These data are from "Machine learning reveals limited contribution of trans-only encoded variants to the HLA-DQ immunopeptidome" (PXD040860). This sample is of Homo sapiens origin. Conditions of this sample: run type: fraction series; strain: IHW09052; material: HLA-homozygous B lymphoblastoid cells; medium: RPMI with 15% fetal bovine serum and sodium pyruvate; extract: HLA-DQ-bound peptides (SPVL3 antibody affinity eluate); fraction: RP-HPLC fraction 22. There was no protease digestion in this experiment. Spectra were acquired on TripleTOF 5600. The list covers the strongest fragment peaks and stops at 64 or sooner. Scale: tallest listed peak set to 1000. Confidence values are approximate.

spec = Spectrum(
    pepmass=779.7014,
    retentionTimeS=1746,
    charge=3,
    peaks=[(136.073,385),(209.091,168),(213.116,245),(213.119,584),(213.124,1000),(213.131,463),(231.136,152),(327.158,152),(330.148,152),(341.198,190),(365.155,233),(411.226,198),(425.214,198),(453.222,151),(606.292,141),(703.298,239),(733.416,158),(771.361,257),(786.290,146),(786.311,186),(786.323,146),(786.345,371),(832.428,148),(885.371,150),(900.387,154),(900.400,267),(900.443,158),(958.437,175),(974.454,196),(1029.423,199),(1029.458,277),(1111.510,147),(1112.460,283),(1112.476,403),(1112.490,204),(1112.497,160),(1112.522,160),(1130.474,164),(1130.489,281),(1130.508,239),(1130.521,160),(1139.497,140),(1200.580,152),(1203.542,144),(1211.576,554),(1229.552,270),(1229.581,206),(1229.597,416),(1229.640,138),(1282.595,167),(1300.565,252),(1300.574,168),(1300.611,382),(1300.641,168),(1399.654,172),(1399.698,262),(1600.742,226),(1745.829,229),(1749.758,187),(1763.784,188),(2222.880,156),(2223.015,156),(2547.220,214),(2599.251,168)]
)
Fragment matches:
136.07 → Imm-Y
213.12 → y(2)
411.23 → y(4)
703.30 → internal-PPSYEE
771.36 → b(8)
900.40 → b(9)
1029.46 → b(10)
1112.49 → b(11)-H2O
1130.51 → b(11)
1211.58 → b(12)-H2O
1229.58 → b(12)
1282.60 → b(13)-H2O
1300.61 → b(13)
1399.65 → b(14)
1600.74 → b(16)
1745.83 → b(17)-H2O
1763.78 → b(17)
Possible peptides:
1. APSAPPSYEETVAVNSYYPTPP (0.99)
Modified residues: none
Intensity explained: 35%
Cleavages seen: 11 of 21
Organism: Homo sapiens
Order not shown by the fragments: A1-Y8, N15-S16, P19-T20